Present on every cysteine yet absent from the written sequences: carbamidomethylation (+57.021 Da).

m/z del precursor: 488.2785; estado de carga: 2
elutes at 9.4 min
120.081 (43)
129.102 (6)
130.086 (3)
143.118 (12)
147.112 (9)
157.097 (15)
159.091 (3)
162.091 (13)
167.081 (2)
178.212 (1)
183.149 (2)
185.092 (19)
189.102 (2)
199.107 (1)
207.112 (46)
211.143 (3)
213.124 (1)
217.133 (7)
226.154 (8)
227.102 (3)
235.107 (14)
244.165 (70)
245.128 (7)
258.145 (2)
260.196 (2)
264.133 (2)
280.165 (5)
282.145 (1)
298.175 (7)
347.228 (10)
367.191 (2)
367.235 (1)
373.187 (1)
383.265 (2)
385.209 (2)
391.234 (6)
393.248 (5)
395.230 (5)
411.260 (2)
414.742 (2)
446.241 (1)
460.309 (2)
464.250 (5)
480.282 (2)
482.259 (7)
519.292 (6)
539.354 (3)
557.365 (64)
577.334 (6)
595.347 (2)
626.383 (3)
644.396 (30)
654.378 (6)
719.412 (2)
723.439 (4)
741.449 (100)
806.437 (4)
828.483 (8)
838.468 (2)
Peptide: FSPSPLSIK
Reliability: 0.99
Precursor error: -1.3 ppm; Share of listed intensity explained: 70%; Cleavages seen: 8 of 8; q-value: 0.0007; Residues whose order the peaks leave open: none
Annotated peaks:
120.081 (43) [imm. F]
129.102 (6) [y1-H2O]
130.086 (3) [y1-NH3]
143.118 (12) [?]
147.112 (9) [y1]
157.097 (15) [internal-SP-CO]
159.091 (3) [?]
162.091 (13) [?]
167.081 (2) [internal-SP-H2O]
178.212 (1) [?]
183.149 (2) [internal-PL-CO]
185.092 (19) [internal-SP]
189.102 (2) [?]
199.107 (1) [?]
207.112 (46) [a2]
211.143 (3) [internal-PL]
213.124 (1) [?]
217.133 (7) [?]
226.154 (8) [?]
227.102 (3) [?]
235.107 (14) [b2]
244.165 (70) [?]
245.128 (7) [?]
258.145 (2) [?]
260.196 (2) [y2]
264.133 (2) [internal-PSP-H2O]
280.165 (5) [internal-SPL-H2O]
282.145 (1) [internal-PSP]
298.175 (7) [internal-SPL]
347.228 (10) [y3]
367.191 (2) [?]
367.235 (1) [?]
373.187 (1) [?]
383.265 (2) [?]
385.209 (2) [internal-SPLS]
391.234 (6) [?]
393.248 (5) [?]
395.230 (5) [internal-PSPL]
411.260 (2) [internal-PLSI]
414.742 (2) [y8++]
446.241 (1) [?]
460.309 (2) [y4]
464.250 (5) [?]
480.282 (2) [?]
482.259 (7) [internal-PSPLS]
519.292 (6) [?]
539.354 (3) [y5-H2O]
557.365 (64) [y5]
577.334 (6) [?]
595.347 (2) [internal-PSPLSI]
626.383 (3) [y6-H2O]
644.396 (30) [y6]
654.378 (6) [?]
719.412 (2) [?]
723.439 (4) [y7-H2O]
741.449 (100) [y7]
806.437 (4) [?]
828.483 (8) [y8]
838.468 (2) [?]

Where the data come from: Cell line proteomes, likely fractionated for deep coverage and in part stable isotope labelled; LC-MS/MS on Orbitrap Fusion Lumos; reprocessed with MaxQuant. The peptides come from proteins digested with trypsin. The data come from Orbitrap Fusion Lumos.